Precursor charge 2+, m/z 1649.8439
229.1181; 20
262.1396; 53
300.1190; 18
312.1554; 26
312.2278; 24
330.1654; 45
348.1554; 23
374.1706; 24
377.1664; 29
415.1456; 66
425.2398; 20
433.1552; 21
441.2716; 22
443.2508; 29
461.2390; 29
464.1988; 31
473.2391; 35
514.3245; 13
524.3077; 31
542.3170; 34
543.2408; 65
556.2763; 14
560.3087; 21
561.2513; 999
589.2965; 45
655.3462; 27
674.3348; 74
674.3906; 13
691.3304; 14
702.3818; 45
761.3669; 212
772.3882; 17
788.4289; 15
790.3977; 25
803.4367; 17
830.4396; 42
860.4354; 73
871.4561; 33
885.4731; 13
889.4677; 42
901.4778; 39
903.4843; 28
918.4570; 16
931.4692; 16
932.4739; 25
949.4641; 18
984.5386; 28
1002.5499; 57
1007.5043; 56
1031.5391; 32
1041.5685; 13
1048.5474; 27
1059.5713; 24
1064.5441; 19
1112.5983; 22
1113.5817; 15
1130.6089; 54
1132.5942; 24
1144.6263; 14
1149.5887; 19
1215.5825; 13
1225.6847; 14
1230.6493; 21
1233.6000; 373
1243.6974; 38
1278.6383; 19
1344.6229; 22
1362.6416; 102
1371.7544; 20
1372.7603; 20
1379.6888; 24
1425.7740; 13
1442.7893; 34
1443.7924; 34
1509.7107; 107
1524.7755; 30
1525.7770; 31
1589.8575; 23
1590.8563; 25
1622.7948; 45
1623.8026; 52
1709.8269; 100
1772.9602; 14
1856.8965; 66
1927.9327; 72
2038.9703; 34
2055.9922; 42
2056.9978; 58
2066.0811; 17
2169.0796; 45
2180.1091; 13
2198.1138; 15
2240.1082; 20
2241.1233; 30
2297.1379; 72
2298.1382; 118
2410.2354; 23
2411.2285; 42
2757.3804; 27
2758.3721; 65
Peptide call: VLVETPSYLGALQAFSLFEPEFVSIPSDDK 99%
Modifications: none | Formula: C154H232N32O48 | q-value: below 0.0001 | Protein match: PLP-dependent aminotransferase family protein (H16_A2662, Q0K8C9) | Position in protein: 113-142 | Organism: Cupriavidus necator | Neutral mass: 3297.673 Da
Peaks accounted for:
229.1181: int(VE)
262.1396: y2
300.1190: int(PSD)
312.1554: int(VET-H2O)
312.2278: b3
330.1654: int(VET)
348.1554: int(PSY)
374.1706: int(FEP)
377.1664: y3
415.1456: int(PSDD)
441.2716: b4
443.2508: int(LVET)
461.2390: int(PSYL)
464.1988: y4
473.2391: int(PEFV)
514.3245: a5
524.3077: b5-H2O
542.3170: b5
543.2408: y5-H2O
561.2513: y5
589.2965: int(PSYLGA)
674.3348: y6
761.3669: y7
860.4354: y8
871.4561: b8-H2O
889.4677: b8
984.5386: b9-H2O
1002.5499: b9
1007.5043: y9
1041.5685: b10-H2O
1059.5713: b10
1112.5983: b11-H2O
1130.6089: b11
1215.5825: y11-H2O
1225.6847: b12-H2O
1233.6000: y11
1243.6974: b12
1278.6383: y23-NH3++
1344.6229: y12-H2O
1362.6416: y12
1371.7544: b13
1372.7603: b13 isotope
1425.7740: b14-NH3
1442.7893: b14
1443.7924: b14 isotope
1509.7107: y13
1589.8575: b15
1590.8563: b15 isotope
1622.7948: y14
1623.8026: y14 isotope
1709.8269: y15
1772.9602: b17-NH3
1856.8965: y16
1927.9327: y17
2038.9703: y18-NH3
2055.9922: y18
2056.9978: y18 isotope
2066.0811: b19
2169.0796: y19
2240.1082: y20
2241.1233: y20 isotope
2297.1379: y21
2298.1382: y21 isotope
2410.2354: y22
2411.2285: y22 isotope
2757.3804: y25
2758.3721: y25 isotope

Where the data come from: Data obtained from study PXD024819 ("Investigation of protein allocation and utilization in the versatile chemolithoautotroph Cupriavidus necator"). Species sampled: Cupriavidus necator H16. Experimental condition: strain: H16 (DSM 428); genome: GCA_000009285.2; material: whole cells; setting: chemostat steady state; medium: minimal medium, ammonium limitation (fructose carbon source); dilution rate: 0.25 per hour. The sample was digested using trypsin. Acquisition: HCD on Q Exactive HF.